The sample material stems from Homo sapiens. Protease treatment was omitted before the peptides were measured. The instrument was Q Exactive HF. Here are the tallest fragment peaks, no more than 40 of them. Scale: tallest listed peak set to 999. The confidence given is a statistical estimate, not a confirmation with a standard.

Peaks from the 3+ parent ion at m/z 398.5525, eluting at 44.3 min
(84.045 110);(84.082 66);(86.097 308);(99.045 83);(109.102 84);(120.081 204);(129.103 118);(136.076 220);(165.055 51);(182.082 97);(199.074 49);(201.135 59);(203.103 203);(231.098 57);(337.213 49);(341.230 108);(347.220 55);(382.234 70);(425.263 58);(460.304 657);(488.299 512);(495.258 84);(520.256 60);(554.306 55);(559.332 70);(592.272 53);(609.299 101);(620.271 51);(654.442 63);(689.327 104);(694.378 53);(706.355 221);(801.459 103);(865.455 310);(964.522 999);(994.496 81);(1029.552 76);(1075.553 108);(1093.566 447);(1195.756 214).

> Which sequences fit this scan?
IRAFPNKQGY
Conf.: firm

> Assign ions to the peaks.
84.045 = immonium Q-NH3 | 84.082 = immonium K-NH3 | 86.097 = immonium L/I | 120.081 = immonium F | 136.076 = immonium Y | 182.082 = y1 | 341.230 = b3 | 460.304 = a4 | 488.299 = b4 | 495.258 = y4 | 592.272 = y5-NH3 | 609.299 = y5 | 689.327 = y6-NH3 | 706.355 = y6

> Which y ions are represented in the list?
y1, y4, y5 and y6.